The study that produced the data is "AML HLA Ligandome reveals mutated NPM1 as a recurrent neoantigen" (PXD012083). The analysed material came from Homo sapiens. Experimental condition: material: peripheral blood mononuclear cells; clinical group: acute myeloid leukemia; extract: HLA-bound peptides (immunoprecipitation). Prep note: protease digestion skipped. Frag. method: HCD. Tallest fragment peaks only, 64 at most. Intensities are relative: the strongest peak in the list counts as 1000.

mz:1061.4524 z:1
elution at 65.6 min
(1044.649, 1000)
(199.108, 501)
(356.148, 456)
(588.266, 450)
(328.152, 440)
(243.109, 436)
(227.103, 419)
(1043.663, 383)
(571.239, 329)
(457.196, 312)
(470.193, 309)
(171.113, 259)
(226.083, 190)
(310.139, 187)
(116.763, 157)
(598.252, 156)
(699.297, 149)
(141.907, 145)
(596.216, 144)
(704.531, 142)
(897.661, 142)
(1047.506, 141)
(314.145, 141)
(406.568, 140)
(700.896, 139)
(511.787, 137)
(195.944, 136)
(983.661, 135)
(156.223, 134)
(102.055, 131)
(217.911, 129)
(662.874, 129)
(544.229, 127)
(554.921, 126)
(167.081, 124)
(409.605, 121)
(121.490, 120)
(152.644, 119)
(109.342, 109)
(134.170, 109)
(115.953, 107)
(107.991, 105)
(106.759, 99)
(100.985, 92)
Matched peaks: 199.108 = b2; 328.152 = b3; 457.196 = b4; 571.239 = b5; 699.297 = b6; 171.113 = a2; 314.145 = int. NQA; 356.148 = int. PEE; 470.193 = int. PEEN; 598.252 = int. PEENQ; 102.055 = immonium E
Best match: TPEENQASW
Certainty: firm, 99%
PTMs: none | Calculated monoisotopic mass: 1060.4462 Da | Share of listed intensity explained: 33% | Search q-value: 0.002 | Protein's organism: Homo sapiens | Precursor neutral mass: 1060.445 Da | Residues whose order the peaks leave open: T1-P2, A7-W9